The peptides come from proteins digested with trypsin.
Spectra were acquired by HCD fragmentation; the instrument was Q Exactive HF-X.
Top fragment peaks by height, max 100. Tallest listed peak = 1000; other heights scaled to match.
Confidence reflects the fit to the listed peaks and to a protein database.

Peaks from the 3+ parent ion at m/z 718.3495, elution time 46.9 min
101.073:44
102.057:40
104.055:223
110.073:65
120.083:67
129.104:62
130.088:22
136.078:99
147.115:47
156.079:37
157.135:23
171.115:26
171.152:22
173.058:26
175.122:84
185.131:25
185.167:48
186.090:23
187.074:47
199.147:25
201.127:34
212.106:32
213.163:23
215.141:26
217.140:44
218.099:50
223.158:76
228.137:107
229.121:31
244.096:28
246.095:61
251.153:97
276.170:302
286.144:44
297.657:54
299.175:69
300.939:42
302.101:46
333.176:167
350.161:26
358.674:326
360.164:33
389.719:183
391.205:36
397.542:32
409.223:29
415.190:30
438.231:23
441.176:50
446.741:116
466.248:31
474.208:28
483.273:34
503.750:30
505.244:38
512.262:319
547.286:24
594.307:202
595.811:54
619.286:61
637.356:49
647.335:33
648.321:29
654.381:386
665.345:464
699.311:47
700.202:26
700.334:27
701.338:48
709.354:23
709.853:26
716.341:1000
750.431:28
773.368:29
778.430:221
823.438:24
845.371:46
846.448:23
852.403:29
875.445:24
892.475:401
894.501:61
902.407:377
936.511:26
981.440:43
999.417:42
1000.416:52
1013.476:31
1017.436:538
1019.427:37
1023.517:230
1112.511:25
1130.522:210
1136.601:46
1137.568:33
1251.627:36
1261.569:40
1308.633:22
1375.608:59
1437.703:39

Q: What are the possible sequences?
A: HISAGQALNMLDGEPNNDTR - secure

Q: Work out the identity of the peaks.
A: 175.12 -> y1 +R; 276.17 -> y2 +T; 505.24 -> y4 +ND; 619.29 -> y5 +N; 716.34 -> y6 +P; 358.67 -> y6^2; 902.41 -> y8 +GE; 1017.44 -> y9 +D; 1130.52 -> y10 +L; 1261.57 -> y11 +M; 1375.61 -> y12 +N; 251.15 -> b2 +HI; 409.22 -> b4 +SA; 466.25 -> b5 +G; 594.31 -> b6 +Q; 297.66 -> b6^2; 665.35 -> b7 +A; 333.18 -> b7^2; 778.43 -> b8 +L; 389.72 -> b8^2; 892.48 -> b9 +N; 446.74 -> b9^2; 1023.52 -> b10 +M; 512.26 -> b10^2; 1136.60 -> b11 +L; 1251.63 -> b12 +D; 1437.70 -> b14 +GE; 699.31 -> y6-17; 350.16 -> y6-17^2; 999.42 -> y9-18; 1000.42 -> y9-17; 1112.51 -> y10-18; 647.34 -> b7-18; 648.32 -> b7-17; 875.45 -> b9-17; 438.23 -> b9-17^2; 503.75 -> b10-17^2; 981.44 -> b19-17^2; 223.16 -> a2; 750.43 -> a8; 157.14 -> int. AL-28; 173.06 -> int. DG; 185.13 -> int. AL; 186.09 -> int. GQ; 187.07 -> int. GE; 201.13 -> int. IS; 212.11 -> int. PN; 218.10 -> int. NM-28; 228.14 -> int. LN; 229.12 -> int. LD; 246.10 -> int. NM; 286.14 -> int. LDG; 299.18 -> int. ALN; 302.10 -> int. DGE; 360.16 -> int. MLD; 415.19 -> int. LDGE; 441.18 -> int. PNND; 474.21 -> int. NMLD; 101.07 -> Imm-Q; 102.06 -> Imm-E; 104.06 -> Imm-M; 110.07 -> Imm-H

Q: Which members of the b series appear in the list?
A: b2, b4, b5, b6, b7, b8, b9, b10, b11, b12 and b14.